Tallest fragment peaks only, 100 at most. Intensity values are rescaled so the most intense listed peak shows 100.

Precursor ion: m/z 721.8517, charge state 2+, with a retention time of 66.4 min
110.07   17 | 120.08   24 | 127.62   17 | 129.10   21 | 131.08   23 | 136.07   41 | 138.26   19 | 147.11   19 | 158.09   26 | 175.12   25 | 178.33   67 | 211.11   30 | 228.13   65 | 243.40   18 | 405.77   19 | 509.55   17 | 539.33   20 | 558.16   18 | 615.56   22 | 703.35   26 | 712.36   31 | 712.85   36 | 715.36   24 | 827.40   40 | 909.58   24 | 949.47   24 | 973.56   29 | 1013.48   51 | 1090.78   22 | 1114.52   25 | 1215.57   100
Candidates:
  VQTTWSEM(+15.99)LFGK (confidence 99%)
Modified residues: oxidation on M8
Calculated monoisotopic mass: 1441.6912 Da
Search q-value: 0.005
Neutral mass: 1441.689 Da
Stretches of unproven order: V1-Q2, E7-G11
Annotated peaks:
y1 147.11
y7 827.40
y8 1013.48
y9 1114.52
y10 1215.57
b2 228.13
b6 703.35
y1-H2O 129.10
y8-CH4SO 949.47
b2-NH3 211.11
parent-H2O^2+ 712.85
imm F 120.08

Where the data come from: The study covers Yarrowia lipolytica and Rhodotorula toruloides. Experimental condition: strain: IFO0880; material: cells; method: label-free data-dependent acquisition, Orbitrap Fusion Lumos. The sample was digested using trypsin. Precursors were fragmented using HCD.